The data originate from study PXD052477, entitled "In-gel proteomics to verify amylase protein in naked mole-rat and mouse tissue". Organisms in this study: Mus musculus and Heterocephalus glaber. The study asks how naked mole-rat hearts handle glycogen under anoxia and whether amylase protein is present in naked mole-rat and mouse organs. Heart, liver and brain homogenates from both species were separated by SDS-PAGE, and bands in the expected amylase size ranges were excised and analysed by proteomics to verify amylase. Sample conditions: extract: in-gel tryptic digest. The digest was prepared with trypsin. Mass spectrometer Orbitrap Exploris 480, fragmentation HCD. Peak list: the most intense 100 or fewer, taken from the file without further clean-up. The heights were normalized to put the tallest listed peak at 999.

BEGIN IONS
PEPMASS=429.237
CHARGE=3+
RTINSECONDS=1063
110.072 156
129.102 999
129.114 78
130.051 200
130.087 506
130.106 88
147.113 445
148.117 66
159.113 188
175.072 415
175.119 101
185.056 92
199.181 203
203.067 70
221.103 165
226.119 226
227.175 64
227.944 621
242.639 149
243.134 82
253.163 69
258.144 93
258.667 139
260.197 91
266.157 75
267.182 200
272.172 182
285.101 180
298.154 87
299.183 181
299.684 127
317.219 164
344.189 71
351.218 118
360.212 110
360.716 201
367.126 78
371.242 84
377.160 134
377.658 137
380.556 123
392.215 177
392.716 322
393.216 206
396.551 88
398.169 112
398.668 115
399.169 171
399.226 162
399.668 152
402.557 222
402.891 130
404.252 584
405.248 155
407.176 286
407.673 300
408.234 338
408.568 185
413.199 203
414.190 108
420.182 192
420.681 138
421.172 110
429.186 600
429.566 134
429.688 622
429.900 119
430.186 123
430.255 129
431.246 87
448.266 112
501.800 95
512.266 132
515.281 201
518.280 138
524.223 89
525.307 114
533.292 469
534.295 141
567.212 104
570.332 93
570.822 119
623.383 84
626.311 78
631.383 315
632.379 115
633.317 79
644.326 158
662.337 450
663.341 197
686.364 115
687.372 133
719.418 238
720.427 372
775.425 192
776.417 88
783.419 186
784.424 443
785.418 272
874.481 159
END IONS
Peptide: M(ox)HKVLQESGLK [99%]
Calculated mass: 1284.6860 Da; Explained intensity: 26%; Precursor neutral mass: 1284.689 Da
What each peak is:
imm H: 110.072
y(1)-18: 129.102
y(1)-17: 130.087
y(1): 147.113
y(1) M+1: 148.117
y(3)^2: 159.113
b(2)-64: 221.103
y(5)-18^2: 258.144
y(2): 260.197
b(2): 285.101
y(3): 317.219
y(4): 404.252
b(3): 413.199
b(4)-64: 448.266
b(4): 512.266
y(5)-18: 515.281
y(5): 533.292
y(5) M+1: 534.295
y(6)-17: 644.326
Further peaks fit a co-eluting peptide: DSGNKPPAM(ox)VPR, 3+, precursor 428.88. Ions: y(1) 175.119, b(2) 203.067, y(2) 272.172, y(3) 371.242, y(4) 518.280, y(6) 686.364, y(7) 783.419